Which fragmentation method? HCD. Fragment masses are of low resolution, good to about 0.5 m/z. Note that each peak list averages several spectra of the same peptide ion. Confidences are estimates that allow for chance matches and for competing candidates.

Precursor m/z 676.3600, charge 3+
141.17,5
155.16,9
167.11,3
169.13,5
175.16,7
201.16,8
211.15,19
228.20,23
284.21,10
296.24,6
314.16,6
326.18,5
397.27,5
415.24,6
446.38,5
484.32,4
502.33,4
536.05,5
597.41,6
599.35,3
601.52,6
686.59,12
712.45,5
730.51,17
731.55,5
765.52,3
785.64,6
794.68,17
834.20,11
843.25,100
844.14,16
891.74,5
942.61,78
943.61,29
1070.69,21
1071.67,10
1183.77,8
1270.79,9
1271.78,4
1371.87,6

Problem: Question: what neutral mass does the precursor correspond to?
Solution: Result 2026.058 Da; calc: (m/z − 1.00728) × 3.

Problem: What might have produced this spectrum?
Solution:
- NLDPSETSLKPDELSLLR (confidence 0.99)

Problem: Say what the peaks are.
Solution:
- y1, 175.16
- y3^2, 201.16
- b2-17, 211.15
- b2, 228.20
- b3-17, 326.18
- y9^2, 536.05
- y5, 601.52
- y12^2, 686.59
- y6-18, 712.45
- y6, 730.51
- y6 iso1, 731.55
- y14-18^2, 785.64
- y14^2, 794.68
- y15-18^2, 834.20
- y15^2, 843.25
- y16-18^2, 891.74
- y8, 942.61
- y8 iso1, 943.61
- y9, 1070.69
- y9 iso1, 1071.67
- y10, 1183.77
- y11, 1270.79
- y11 iso1, 1271.78
- y12, 1371.87

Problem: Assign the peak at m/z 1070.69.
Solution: Identity of m/z 1070.69: y9 - the last 9 residues (KPDELSLLR), charge 1+.

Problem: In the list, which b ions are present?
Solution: b2.

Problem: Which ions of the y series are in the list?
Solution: y1, y3, y5, y6, y8, y9, y10, y11, y12, y14 and y15.

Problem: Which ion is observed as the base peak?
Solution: m/z 843.25 is identified as y15^2, representing the last 15 residues (PSETSLKPDELSLLR), charge 2+.